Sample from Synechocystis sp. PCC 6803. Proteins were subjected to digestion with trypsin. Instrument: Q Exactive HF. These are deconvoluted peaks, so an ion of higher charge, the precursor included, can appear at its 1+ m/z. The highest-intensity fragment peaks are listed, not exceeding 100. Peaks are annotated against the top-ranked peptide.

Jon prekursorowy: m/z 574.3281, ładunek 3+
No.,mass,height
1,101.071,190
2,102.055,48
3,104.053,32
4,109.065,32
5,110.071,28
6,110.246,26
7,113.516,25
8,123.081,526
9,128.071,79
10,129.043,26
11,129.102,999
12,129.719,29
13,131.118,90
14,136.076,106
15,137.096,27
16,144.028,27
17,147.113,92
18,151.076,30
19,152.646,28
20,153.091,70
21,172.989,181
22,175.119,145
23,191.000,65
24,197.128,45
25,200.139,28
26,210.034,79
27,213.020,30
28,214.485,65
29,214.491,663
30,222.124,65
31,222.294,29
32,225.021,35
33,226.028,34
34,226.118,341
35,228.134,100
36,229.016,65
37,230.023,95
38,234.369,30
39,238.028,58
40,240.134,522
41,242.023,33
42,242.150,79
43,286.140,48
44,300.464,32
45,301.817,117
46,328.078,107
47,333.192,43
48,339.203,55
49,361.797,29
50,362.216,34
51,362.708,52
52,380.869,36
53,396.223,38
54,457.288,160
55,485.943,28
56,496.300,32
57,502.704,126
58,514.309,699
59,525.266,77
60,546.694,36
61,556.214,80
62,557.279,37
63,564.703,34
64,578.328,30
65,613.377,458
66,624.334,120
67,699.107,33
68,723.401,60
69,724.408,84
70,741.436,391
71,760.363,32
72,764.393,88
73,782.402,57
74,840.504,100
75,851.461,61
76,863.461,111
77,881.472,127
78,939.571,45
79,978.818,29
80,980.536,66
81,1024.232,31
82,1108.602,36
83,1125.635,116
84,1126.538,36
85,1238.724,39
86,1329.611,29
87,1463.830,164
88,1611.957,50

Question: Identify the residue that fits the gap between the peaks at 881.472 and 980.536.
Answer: The two peaks differ by 99.064; this matches valine (V), residue mass 99.068.

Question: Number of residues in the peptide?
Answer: It contains 16 residues.

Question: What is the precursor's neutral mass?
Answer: Computed: 1719.962 Da. Method: (m/z − 1.00728) × 3.

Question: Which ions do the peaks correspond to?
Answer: 175.119: y1, 457.288: y4, 514.309: y5, 613.377: y6, 741.436: y7, 840.504: y8, 939.571: y9, 1125.635: y11, 1238.724: y12, 1463.830: y14, 782.402: b7, 881.472: b8, 980.536: b9, 1108.602: b10, 724.408: y7-NH3, 362.708: y7-NH3^2, 240.134: b2-H2O, 578.328: b5-H2O, 764.393: b7-H2O, 863.461: b8-H2O, 624.334: b12-NH3^2, 102.055: a1, 286.140: int GEV, 339.203: int PQI, 396.223: int PQIG, 525.266: int PQIGE, 101.071: immonium Q

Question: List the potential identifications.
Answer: {"EKPQIGEVVQVGPGKR": 0.99}

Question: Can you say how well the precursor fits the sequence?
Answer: Computed m/z 574.3283, giving -0.4 ppm error.

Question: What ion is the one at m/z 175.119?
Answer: The signal at m/z 175.119 is annotated y1: the last residue (R), charge 1+.

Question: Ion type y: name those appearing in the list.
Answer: y1, y4, y5, y6, y7, y8, y9, y11, y12 and y14.